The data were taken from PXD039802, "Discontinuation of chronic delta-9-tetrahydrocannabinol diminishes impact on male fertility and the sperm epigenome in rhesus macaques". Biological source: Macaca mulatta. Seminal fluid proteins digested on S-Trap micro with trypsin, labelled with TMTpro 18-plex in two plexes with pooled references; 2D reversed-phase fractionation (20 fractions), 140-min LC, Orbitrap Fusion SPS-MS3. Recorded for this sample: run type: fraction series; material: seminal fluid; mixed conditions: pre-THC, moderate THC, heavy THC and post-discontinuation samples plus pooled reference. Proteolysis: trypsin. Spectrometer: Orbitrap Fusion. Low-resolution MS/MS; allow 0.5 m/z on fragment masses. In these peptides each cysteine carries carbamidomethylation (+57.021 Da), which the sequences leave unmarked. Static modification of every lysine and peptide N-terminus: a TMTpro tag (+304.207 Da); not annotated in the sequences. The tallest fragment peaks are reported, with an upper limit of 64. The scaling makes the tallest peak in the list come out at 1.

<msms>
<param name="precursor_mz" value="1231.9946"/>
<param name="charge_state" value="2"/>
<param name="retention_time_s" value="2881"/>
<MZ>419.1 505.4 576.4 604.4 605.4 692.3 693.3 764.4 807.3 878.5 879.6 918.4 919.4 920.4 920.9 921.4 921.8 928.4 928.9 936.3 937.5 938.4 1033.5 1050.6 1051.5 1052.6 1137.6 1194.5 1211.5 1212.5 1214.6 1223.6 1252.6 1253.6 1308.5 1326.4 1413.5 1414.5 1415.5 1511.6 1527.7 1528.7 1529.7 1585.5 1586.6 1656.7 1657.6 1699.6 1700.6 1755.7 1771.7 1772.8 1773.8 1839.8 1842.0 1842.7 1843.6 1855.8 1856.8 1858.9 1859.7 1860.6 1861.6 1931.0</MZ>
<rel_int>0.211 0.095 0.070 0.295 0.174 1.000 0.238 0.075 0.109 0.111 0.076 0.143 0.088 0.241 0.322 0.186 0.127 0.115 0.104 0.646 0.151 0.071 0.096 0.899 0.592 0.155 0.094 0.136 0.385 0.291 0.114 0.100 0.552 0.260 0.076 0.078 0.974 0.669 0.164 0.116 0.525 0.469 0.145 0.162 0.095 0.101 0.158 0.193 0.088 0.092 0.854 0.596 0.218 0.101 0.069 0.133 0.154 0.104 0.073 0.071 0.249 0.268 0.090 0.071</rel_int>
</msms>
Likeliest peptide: SLVCNGDSDCDEDSADEDR
P(correct): 0.99
Other possibilities: none found
Modifications: only the fixed ones
Elemental formula: C87[13C]7H148N26[15N]2O45S2
Precursor error: -1.0 ppm
Explained intensity: 73%
Bonds covered: 12 of 18
Explained peaks:
mz,ion
419.1,y3+
692.3,y6+
807.3,y7+
936.3,y8+
1211.5,y10+
1326.4,y11+
1413.5,y12+
1585.5,y14+
1699.6,y15+
1859.7,y16+
505.4,b2+
604.4,b3+
764.4,b4+
878.5,b5+
1050.6,b7+
1137.6,b8+
1252.6,b9+
1527.7,b11+
1656.7,b12+
1771.7,b13+
1858.9,b14+
1194.5,y10-NH3+
1308.5,y11-H2O+
1511.6,y13-NH3+
1842.7,y16-NH3+
576.4,a3+
918.4,y8-H2O+ or b6-NH3+
1033.5,b7-NH3+ or y9-H2O+
693.3,y6+ isotope
879.6,b5+ isotope
937.5,y8+ isotope
1212.5,y10+ isotope
1253.6,b9+ isotope
1414.5,y12+ isotope
1586.6,y14+ isotope
1700.6,y15+ isotope
1772.8,b13+ isotope
1843.6,y16-NH3+ isotope
1860.6,y16+ isotope